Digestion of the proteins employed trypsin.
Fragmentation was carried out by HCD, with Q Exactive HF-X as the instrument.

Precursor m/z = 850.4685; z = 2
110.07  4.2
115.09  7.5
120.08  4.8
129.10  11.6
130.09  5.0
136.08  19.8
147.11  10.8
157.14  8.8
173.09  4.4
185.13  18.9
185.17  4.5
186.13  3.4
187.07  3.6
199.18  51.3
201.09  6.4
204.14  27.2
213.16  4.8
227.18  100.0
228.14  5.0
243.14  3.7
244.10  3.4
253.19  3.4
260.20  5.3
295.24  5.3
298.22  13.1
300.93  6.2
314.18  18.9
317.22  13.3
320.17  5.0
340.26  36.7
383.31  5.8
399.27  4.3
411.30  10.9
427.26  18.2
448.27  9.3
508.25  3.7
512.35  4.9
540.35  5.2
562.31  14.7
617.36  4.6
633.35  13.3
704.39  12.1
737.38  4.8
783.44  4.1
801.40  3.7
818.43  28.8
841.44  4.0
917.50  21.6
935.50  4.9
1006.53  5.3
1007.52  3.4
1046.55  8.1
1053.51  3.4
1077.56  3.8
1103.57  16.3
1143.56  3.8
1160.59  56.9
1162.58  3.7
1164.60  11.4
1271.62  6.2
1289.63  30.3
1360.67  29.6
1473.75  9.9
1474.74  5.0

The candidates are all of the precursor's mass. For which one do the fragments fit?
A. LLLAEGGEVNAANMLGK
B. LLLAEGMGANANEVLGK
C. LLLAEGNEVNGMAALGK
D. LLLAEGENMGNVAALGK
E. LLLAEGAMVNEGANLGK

Option A, LLLAEGGEVNAANMLGK. Ion matches (b and y): 20 for A, 12 for B, 12 for C, 12 for D and 12 for E.

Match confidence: 99%
Identified fragments: {"y1-H2O": 129.10, "y1-NH3": 130.09, "y1": 147.11, "int. LA-CO": 157.14, "int. AE-CO": 173.09, "int. LA": 185.13, "y2-H2O": 186.13, "int. EG": 187.07, "a2": 199.18, "int. AE": 201.09, "y2": 204.14, "b2": 227.18, "int. EGG": 244.10, "int. LLA": 298.22, "int. LAE": 314.18, "y3": 317.22, "b3": 340.26, "a4": 383.31, "b4": 411.30, "int. LLAE": 427.26, "y4": 448.27, "a5": 512.35, "b5": 540.35, "y5": 562.31, "y6": 633.35, "y7": 704.39, "y15(2+)": 737.38, "b8": 783.44, "y8-NH3": 801.40, "y8": 818.43, "y9": 917.50, "y10": 1046.55, "y11": 1103.57, "y12-NH3": 1143.56, "y12": 1160.59, "y13-H2O": 1271.62, "y13": 1289.63, "y14": 1360.67, "y15": 1473.75}